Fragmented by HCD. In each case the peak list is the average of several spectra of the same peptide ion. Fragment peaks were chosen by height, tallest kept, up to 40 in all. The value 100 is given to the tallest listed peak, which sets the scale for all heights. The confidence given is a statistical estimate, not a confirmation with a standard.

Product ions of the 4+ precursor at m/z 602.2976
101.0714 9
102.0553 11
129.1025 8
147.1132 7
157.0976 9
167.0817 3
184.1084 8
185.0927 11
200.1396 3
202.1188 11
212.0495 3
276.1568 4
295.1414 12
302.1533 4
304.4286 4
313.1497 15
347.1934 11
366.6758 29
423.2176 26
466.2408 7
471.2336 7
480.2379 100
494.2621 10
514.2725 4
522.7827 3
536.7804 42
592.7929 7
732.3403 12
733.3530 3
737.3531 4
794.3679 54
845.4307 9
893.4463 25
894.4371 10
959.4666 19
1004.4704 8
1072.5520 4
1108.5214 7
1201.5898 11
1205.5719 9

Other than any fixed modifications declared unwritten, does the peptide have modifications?
No, nothing to report.

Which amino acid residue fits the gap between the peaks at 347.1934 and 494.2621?
The spacing comes out at 147.0687. That corresponds to phenylalanine (F), residue mass 147.0684.

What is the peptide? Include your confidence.
* HGAHTVELNLEPSQVGNEFAEK (0.99)

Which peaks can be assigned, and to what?
mz,ion
101.0714,Q immonium
102.0553,E immonium
129.1025,y(1)-H2O
147.1132,y(1)
157.0976,internal VG
167.0817,internal PS-H2O
185.0927,internal PS
276.1568,y(2)
295.1414,internal PSQ-H2O
302.1533,b(6)++
313.1497,internal PSQ
347.1934,y(3)
366.6758,b(7)++
423.2176,b(8)++
471.2336,b(9)-H2O++
480.2379,b(9)++
494.2621,y(4)
536.7804,b(10)++
592.7929,b(11)-NH3++
732.3403,b(7)
733.3530,b(7) iso1
737.3531,y(6)
794.3679,y(7)
845.4307,b(8)
893.4463,y(8)
894.4371,y(8) iso1
959.4666,b(9)
1004.4704,y(9)-NH3
1072.5520,b(10)
1108.5214,y(10)
1201.5898,b(11)
1205.5719,y(11)

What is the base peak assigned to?
Peak m/z 480.2379 -> b(9)++: the first 9 residues (HGAHTVELN), charge 2+.

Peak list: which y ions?
y1, y2, y3, y4, y6, y7, y8, y10 and y11.

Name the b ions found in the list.
b6, b7, b8, b9, b10 and b11.

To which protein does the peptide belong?
NAD-dependent protein deacylase (cobB, P75960), residues 232 to 253.